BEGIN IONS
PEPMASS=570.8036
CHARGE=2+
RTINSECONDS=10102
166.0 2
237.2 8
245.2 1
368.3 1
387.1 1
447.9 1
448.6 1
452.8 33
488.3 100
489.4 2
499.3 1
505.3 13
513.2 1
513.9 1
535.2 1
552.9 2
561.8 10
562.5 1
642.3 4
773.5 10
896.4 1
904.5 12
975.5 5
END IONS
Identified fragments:
166.0,y1
237.2,y2
561.8,prec-H2O^2
642.3,b4
773.5,b5
904.5,b6
975.5,b7
Peptide: (+229.16)-VDVVMMAF 99%
Modified residues: a TMT 6/10/11-plex tag on the N-terminus; Formula: C49[13C]4H86N9[15N]O13S2; Precursor mass error: +0.4 ppm; Bond coverage: 4 of 7; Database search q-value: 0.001; From protein: U3 small nucleolar RNA-associated protein 21 (PAPYR_10225, A0ABQ8U6E8); Observed mass: 1139.593 Da

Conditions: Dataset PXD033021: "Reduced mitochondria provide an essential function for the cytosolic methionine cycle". The material is from Paratrimastix pyriformis. Sample details: material: cells; tmt channels: differential centrifugation subcellular fractions (LOPIT). Proteins were digested with trypsin. The mass spectrometer used was Orbitrap Fusion, with CID as the fragmentation method. MS2 resolution: low (0.5 m/z tolerance).